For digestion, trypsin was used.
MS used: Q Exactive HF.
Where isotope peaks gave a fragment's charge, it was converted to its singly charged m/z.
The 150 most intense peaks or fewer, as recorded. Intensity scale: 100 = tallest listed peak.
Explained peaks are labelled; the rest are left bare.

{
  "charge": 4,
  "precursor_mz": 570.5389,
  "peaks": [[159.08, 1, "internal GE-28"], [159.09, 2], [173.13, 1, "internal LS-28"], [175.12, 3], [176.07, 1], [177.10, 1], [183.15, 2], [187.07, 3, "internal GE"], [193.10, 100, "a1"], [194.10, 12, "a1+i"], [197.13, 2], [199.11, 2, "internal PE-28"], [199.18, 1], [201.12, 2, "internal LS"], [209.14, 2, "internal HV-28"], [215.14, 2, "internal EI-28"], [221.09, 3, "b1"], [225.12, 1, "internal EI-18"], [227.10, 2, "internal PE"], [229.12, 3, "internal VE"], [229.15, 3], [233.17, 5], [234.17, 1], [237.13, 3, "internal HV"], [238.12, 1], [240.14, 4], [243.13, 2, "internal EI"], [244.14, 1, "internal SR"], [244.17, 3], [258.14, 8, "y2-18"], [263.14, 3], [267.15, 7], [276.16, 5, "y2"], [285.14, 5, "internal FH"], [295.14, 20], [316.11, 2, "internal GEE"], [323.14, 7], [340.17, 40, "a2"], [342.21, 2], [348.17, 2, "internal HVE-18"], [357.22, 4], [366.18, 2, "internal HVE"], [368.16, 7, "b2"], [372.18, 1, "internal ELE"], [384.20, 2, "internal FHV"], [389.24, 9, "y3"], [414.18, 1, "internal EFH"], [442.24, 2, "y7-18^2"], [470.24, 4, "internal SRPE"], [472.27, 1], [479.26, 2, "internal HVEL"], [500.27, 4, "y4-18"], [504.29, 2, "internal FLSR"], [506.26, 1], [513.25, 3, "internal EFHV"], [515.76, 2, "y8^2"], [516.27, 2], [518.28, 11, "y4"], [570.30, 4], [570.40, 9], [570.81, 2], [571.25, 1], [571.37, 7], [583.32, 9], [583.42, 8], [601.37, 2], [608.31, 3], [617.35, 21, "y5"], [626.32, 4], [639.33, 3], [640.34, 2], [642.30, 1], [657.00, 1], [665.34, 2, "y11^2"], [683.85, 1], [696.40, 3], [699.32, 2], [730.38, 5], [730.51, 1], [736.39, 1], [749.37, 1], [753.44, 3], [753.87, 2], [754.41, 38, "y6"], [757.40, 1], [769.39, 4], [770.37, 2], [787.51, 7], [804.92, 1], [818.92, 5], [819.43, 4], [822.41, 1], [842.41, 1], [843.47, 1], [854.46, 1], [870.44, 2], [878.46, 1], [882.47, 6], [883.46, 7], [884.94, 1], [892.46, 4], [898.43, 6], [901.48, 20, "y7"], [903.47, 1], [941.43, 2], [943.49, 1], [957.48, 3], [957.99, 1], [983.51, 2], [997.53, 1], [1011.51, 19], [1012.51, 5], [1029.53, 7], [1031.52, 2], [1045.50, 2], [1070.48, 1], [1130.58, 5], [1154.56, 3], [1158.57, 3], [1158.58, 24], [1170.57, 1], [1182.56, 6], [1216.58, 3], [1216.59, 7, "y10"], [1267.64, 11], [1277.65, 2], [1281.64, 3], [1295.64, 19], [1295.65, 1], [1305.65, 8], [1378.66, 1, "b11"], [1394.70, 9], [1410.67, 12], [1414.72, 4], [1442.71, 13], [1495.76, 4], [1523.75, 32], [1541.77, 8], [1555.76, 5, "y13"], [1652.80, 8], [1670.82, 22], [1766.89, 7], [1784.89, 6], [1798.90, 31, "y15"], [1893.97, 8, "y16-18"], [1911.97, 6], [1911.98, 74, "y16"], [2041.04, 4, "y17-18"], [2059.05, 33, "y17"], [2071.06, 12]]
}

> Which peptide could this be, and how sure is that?
[Carbamidomethyl]-YFLSRPEIGEEFHVELEK (prob. 90%)